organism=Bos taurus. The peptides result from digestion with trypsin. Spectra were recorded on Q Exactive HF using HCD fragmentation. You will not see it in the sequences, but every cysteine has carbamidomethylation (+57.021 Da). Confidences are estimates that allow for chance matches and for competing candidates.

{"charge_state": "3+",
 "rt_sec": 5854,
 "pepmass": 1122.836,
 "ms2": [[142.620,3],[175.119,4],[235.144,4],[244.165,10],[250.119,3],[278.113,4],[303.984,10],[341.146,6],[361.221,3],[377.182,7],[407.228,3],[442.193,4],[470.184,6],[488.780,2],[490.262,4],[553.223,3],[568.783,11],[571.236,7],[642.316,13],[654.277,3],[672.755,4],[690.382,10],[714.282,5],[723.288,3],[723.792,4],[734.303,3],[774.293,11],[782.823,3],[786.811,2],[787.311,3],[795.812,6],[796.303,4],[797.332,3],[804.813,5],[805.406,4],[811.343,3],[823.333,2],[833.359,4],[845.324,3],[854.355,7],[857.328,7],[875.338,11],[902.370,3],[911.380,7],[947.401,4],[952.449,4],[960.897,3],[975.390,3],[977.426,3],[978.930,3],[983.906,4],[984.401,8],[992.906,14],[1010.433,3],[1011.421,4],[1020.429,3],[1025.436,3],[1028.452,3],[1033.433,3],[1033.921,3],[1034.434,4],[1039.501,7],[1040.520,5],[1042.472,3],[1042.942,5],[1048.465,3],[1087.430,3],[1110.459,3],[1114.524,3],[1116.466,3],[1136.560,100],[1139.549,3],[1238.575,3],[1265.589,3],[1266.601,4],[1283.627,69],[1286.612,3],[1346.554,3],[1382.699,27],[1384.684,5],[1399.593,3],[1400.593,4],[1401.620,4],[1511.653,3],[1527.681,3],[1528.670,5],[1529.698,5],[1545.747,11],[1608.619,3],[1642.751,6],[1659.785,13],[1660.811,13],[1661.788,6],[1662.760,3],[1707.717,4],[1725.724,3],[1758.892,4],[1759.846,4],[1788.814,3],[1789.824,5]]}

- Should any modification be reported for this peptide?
  Yes, it bears oxidation on M2 and oxidation on M5.

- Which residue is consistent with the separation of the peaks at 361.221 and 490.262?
  The distance between the peaks is 129.041, which fits the residue mass of glutamate (E), 129.043.

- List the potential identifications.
  GM[Oxidation]HEM[Oxidation]GVTPDQETYVNYVFPSFDSIESVR (near certain, 99%)

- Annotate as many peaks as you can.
  175.119 -> y(1) | 361.221 -> y(3) | 490.262 -> y(4) | 690.382 -> y(6) | 805.406 -> y(7) | 1039.501 -> y(9) | 1136.560 -> y(10) | 568.783 -> y(10)^2 | 1283.627 -> y(11) | 642.316 -> y(11)^2 | 1382.699 -> y(12) | 1545.747 -> y(13) | 1659.785 -> y(14) | 1758.892 -> y(15) | 774.293 -> b(7) | 875.338 -> b(8) | 1087.430 -> b(10) | 672.755 -> b(12)^2 | 723.288 -> b(13)^2 | 1608.619 -> b(14) | 804.813 -> b(14)^2 | 1707.717 -> b(15) | 854.355 -> b(15)^2 | 911.380 -> b(16)^2 | 992.906 -> b(17)^2 | 1266.601 -> y(11)-NH3 | 1642.751 -> y(14)-NH3 | 811.343 -> b(8)-CH4SO | 857.328 -> b(8)-H2O | 714.282 -> b(13)-H2O^2 | 795.812 -> b(14)-H2O^2 | 796.303 -> b(14)-NH3^2 | 902.370 -> b(16)-H2O^2 | 983.906 -> b(17)-H2O^2 | 984.401 -> b(17)-NH3^2 | 1033.433 -> b(18)-H2O^2 | 1033.921 -> b(18)-NH3^2 | 250.119 -> int NY-CO | 278.113 -> int NY | 341.146 -> int PDQ | 377.182 -> int YVN | 442.193 -> int TPDQ | 571.236 -> int PDQET | 734.303 -> int PDQETY | 723.792 -> b(13)^2+i

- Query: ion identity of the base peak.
  m/z 1136.560 represents y(10), namely the last 10 residues (PSFDSIESVR), charge 1+.

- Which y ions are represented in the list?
  y1, y3, y4, y6, y7, y9, y10, y11, y12, y13, y14 and y15.